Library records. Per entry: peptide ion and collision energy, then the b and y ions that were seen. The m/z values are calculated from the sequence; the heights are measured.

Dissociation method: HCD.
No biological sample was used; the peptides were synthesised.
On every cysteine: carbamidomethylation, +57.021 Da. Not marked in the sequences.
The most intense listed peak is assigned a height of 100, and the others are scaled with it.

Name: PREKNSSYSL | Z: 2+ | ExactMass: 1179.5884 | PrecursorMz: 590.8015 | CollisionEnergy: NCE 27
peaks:
219.134 → 44 [y2],
254.161 → 9 [b2],
382.197 → 13 [y3],
400.206 → 15 [b7^2],
464.225 → 12 [y8^2],
481.738 → 96 [b8^2],
525.254 → 100 [b9^2],
625.342 → 11 [b5],
712.374 → 15 [b6],
799.406 → 17 [b7],
962.469 → 41 [b8]

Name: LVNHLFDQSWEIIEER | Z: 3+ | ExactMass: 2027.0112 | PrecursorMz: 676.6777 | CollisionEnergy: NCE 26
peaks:
175.119 → 6 [y1],
213.160 → 5 [b2],
273.648 → 3 [y4^2],
304.162 → 20 [y2],
330.190 → 6 [y5^2],
394.711 → 2 [y6^2],
420.224 → 5 [b7^2],
433.204 → 42 [y3],
464.262 → 4 [b4],
484.253 → 8 [b8^2],
487.751 → 11 [y7^2],
527.769 → 9 [b9^2],
531.267 → 2 [y8^2],
546.288 → 83 [y4],
577.346 → 10 [b5],
620.809 → 9 [b10^2],
659.372 → 94 [y5],
685.330 → 23 [b11^2],
724.414 → 13 [b6],
726.344 → 2 [y11^2],
741.872 → 4 [b12^2],
788.415 → 100 [y6],
839.441 → 14 [b7],
908.437 → 3 [y14^2],
967.500 → 24 [b8],
974.494 → 26 [y7],
1054.532 → 40 [b9],
1061.526 → 14 [y8],
1240.611 → 10 [b10],
1369.654 → 16 [b11],
1482.738 → 2 [b12]

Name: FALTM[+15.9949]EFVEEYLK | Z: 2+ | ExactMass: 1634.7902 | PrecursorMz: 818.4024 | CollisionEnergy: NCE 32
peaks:
147.113 → 20 [y1],
219.113 → 100 [b2],
260.197 → 16 [y2],
332.197 → 17 [b3],
423.260 → 26 [y3],
433.245 → 11 [b4],
552.303 → 26 [y4],
580.280 → 3 [b5],
602.284 → 8 [y9^2],
652.808 → 18 [y10^2],
681.345 → 50 [y5],
709.350 → 7 [y11^2],
780.414 → 41 [y6],
856.391 → 2 [b7],
927.482 → 57 [y7],
955.459 → 2 [b8],
1056.525 → 75 [y8],
1203.560 → 41 [y9],
1213.545 → 2 [b10],
1304.608 → 39 [y10],
1417.692 → 8 [y11]

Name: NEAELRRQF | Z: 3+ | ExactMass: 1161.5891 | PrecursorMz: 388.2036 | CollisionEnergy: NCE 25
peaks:
166.086 → 5 [y1],
244.093 → 5 [b2],
303.677 → 7 [y4^2],
357.182 → 2 [b6^2],
360.219 → 36 [y5^2],
424.741 → 69 [y6^2],
460.259 → 100 [y7^2],
524.780 → 36 [y8^2]

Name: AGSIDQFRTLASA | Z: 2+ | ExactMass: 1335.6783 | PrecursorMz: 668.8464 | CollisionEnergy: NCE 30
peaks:
129.066 → 9 [b2],
177.087 → 75 [y2],
216.098 → 32 [b3],
248.124 → 15 [y3],
329.182 → 7 [b4],
361.208 → 2 [y4],
438.222 → 3 [b8^2],
444.209 → 11 [b5],
462.256 → 3 [y5],
488.746 → 12 [b9^2],
545.288 → 12 [b10^2],
580.807 → 6 [b11^2],
618.357 → 26 [y6],
624.323 → 4 [b12^2],
765.425 → 33 [y7],
875.437 → 18 [b8],
893.484 → 37 [y8],
976.485 → 20 [b9],
1008.511 → 100 [y9],
1089.569 → 32 [b10],
1121.595 → 11 [y10],
1160.606 → 39 [b11],
1208.627 → 4 [y11]

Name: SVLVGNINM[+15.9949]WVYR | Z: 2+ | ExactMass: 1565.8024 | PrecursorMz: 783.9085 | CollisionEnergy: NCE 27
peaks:
175.119 → 8 [y1],
187.108 → 35 [b2],
300.192 → 84 [b3],
338.182 → 22 [y2],
399.260 → 15 [b4],
437.251 → 9 [y3],
456.282 → 3 [b5],
499.250 → 1 [y7^2],
556.271 → 2 [y8^2],
570.325 → 4 [b6],
584.782 → 7 [y9^2],
623.330 → 12 [y4],
634.316 → 26 [y10^2],
683.409 → 7 [b7],
690.858 → 26 [y11^2],
770.365 → 7 [y5],
884.408 → 45 [y6],
944.487 → 2 [b9],
997.492 → 16 [y7],
1111.535 → 19 [y8],
1168.557 → 100 [y9],
1267.625 → 25 [y10],
1380.709 → 6 [y11]